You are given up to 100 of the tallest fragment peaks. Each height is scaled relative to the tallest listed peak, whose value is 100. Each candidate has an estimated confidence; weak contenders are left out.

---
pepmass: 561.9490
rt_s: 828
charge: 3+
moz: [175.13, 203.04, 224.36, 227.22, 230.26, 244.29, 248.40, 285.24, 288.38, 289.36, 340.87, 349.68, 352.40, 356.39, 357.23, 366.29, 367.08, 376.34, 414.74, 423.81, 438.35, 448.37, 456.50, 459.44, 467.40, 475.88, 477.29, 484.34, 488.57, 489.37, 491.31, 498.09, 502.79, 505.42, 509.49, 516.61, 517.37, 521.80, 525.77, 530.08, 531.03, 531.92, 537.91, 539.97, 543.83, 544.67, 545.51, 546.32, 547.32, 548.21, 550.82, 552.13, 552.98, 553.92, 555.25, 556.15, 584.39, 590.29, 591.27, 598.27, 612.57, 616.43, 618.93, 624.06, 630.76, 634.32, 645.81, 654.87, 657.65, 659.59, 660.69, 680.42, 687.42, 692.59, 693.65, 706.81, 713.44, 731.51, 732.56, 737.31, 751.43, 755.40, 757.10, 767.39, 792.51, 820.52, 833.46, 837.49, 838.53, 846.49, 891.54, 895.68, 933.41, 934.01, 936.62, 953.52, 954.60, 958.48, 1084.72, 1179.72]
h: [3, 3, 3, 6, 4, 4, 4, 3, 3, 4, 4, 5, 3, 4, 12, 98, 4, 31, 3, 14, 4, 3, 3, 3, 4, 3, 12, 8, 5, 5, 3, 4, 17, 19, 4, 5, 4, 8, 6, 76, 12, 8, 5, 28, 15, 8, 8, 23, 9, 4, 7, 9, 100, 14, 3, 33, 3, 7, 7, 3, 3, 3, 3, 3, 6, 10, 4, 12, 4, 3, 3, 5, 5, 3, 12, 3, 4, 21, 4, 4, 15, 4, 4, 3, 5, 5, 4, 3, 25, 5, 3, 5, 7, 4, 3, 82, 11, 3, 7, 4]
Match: TPPAANQASDPEEK[+229.1629], probability 0.99
Elemental formula: C68[13C]4H115N18[15N]O27
Calculated mass: 1682.8314 Da
Precursor mass error: -3.7 ppm
Matched intensity: 41%
Bond coverage: 8 of 13
Precursor neutral mass: 1682.825 Da
Ions assigned: 366.29 [y4 2+], 376.34 [y1], 423.81 [y5 2+], 438.35 [b5], 477.29 [b10 2+], 502.79 [y7 2+], 505.42 [y2], 556.15 [precursor-H2O 3+], 616.43 [y3-H2O], 634.32 [y3], 654.87 [b13 2+], 680.42 [b7], 713.44 [y4-H2O], 731.51 [y4], 732.56 [y4 M+1], 751.43 [b8], 838.53 [b9], 846.49 [y5], 953.52 [b10], 954.60 [b10 M+1], 1179.72 [b12]

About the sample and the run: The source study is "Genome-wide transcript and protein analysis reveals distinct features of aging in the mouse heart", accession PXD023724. In terms of species, the sample is from Mus musculus. Sample conditions: strain: Diversity Outbred; material: heart; mixed in run: 10 mice of ages 6, 12 and 18 months, both sexes. The proteins were cleaved with trypsin. Instrument: Orbitrap Fusion, CID. The fragment scans are low resolution (about ±0.5 m/z).